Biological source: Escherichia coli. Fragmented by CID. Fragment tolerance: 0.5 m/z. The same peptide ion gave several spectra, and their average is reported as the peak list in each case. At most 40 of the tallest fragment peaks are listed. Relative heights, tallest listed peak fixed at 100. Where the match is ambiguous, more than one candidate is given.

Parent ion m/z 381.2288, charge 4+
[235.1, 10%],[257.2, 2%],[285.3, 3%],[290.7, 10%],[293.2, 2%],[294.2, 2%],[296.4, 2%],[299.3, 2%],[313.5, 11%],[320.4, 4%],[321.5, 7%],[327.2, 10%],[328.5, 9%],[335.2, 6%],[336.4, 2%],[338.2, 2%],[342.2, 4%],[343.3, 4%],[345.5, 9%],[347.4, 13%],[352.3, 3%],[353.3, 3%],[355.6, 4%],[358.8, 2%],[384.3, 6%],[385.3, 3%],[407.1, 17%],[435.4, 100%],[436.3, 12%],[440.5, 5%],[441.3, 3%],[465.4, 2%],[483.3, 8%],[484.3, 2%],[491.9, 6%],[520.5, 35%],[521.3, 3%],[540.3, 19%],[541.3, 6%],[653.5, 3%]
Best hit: KVGVVGIGGLGHMGIK
Reliability: high, 99%
Alternatives: -
Molecular formula: C68H120N20O17S
Theoretical neutral mass: 1520.8861 Da
Backbone bonds with an ion: 5 of 15
Taxon: Escherichia coli
Order taken from the database: K1-G3, G9-K16
Peak annotations:
ion	m/z
y8++	407.1
y9++	435.4
y9+++	290.7
y10++	491.9
y10+++	328.5
y11++	520.5
b3	285.3
b5	483.3
b6	540.3
b7	653.5
b7++	327.2
a3	257.2
b5 isotope	484.3
b6 isotope	541.3